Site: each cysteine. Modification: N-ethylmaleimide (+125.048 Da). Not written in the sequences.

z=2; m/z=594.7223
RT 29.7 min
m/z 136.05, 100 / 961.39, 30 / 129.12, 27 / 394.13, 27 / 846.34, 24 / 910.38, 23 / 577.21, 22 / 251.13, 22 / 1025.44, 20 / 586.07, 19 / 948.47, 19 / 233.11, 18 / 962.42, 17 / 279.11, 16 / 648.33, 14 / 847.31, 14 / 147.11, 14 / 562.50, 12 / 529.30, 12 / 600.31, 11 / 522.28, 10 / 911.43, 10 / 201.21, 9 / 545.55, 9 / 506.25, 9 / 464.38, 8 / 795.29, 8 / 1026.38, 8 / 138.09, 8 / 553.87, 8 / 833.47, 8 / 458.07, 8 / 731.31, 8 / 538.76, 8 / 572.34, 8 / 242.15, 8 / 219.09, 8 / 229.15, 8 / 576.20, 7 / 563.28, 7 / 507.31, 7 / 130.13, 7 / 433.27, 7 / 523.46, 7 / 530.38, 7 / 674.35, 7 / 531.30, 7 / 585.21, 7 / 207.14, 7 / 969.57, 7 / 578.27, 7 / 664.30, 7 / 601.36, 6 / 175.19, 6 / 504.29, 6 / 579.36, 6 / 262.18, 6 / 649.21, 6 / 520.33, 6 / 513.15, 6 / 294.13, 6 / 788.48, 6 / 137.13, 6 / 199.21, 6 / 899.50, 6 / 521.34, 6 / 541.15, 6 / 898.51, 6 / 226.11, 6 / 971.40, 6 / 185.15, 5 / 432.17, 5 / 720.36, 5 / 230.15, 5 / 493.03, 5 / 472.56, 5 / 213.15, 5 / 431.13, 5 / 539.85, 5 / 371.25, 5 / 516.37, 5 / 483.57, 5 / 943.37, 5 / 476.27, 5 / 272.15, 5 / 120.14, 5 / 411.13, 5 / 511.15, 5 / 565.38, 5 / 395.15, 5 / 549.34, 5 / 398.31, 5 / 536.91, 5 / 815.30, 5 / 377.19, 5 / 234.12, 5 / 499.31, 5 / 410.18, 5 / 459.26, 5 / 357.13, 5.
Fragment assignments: 147.11 is y1 +K, 294.13 is y2 +M[Oxidation], 522.28 is y3 +C, 664.30 is y5 +AA, 795.29 is y6 +M, 910.38 is y7 +D, 1025.44 is y8 +D, 279.11 is b2 +YD, 394.13 is b3 +D, 129.12 is y1-18, 576.20 is y4-17, 251.13 is a2, 586.07 is prec-18^2, 395.15 is b3 13C, 911.43 is y7 13C, 1026.38 is y8 13C
Top hit: YDDMAACM[Oxidation]K (55%) or YDDM[Oxidation]AACMK (45%)
Same sequence; the site is what is uncertain.

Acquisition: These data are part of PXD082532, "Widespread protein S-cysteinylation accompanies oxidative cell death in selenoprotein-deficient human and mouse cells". The study covers Homo sapiens and Mus musculus. The study asks whether disrupting selenocysteine metabolism upstream of GPX4 drives oxidative cell death, measuring protein S-cysteinylation. PSTK-knockout human HT-1080 cells and Txnrd1-knockout mouse Pfa1 cells were treated with or without buthionine sulfoximine to deplete glutathione, in the presence of liproxstatin-1, and cysteinylated, NEM-capped and unmodified cysteines were quantified in the same run. Experimental condition: extract: in-gel tryptic digest. Protease for the digest: trypsin. Instrument = Orbitrap Fusion Lumos; fragmentation = HCD. The fragment scans are low resolution (about ±0.5 m/z).